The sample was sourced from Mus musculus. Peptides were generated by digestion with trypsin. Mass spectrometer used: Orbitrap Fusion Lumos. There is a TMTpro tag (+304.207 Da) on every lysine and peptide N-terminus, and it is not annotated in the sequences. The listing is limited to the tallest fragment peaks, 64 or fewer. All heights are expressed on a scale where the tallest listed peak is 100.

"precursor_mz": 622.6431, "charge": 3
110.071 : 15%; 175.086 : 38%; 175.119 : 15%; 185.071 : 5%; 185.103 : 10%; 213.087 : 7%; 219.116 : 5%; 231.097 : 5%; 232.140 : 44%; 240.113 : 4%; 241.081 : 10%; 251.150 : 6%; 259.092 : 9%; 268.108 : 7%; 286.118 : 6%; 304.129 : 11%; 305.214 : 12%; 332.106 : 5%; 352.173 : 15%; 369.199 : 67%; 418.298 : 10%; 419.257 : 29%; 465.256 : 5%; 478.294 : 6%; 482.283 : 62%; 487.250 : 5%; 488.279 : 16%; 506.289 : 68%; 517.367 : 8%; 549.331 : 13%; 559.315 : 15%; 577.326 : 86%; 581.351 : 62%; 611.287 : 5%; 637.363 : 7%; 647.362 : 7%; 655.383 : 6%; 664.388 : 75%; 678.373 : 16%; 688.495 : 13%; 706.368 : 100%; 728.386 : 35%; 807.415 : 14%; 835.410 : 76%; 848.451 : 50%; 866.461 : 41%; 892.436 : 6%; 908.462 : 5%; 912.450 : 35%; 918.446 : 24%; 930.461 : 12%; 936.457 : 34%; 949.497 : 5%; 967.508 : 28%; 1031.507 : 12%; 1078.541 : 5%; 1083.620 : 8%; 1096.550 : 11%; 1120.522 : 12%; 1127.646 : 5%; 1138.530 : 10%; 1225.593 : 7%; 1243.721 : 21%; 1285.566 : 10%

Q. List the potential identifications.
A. NSAEETW(+15.99)M(+15.99)VIHGR (strong)

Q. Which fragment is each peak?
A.
y1	175.119
y2	232.140
y3	369.199
y3++	185.103
y4	482.283
y5	581.351
y6	728.386
y7	930.461
y8	1031.507
b1	419.257
b2	506.289
b3	577.326
b4	706.368
b5	835.410
b6	936.457
b7	1138.530
b8	1285.566
y3-NH3	352.173
y4-NH3	465.256
y6-CH4SO	664.388
y7-CH4SO	866.461
y8-CH4SO	967.508
y9-CH4SO	1096.550
y10-CH4SO	1225.593
b2-H2O	488.279
b3-H2O	559.315
b6-H2O	918.446
b7-H2O	1120.522
a2	478.294
a3	549.331
a4	678.373
a5	807.415
a6	908.462
internal-ET-H2O	213.087
internal-ET	231.097
internal-EE-H2O	241.081
internal-IH	251.150
internal-EE	259.092
internal-TW(+15.99)-H2O	286.118
internal-TW(+15.99)	304.129
immonium H	110.071
cleaved tag	305.214

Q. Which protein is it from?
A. Cytochrome b5 type B (Cyb5b, Q9CQX2), residues 32 to 44.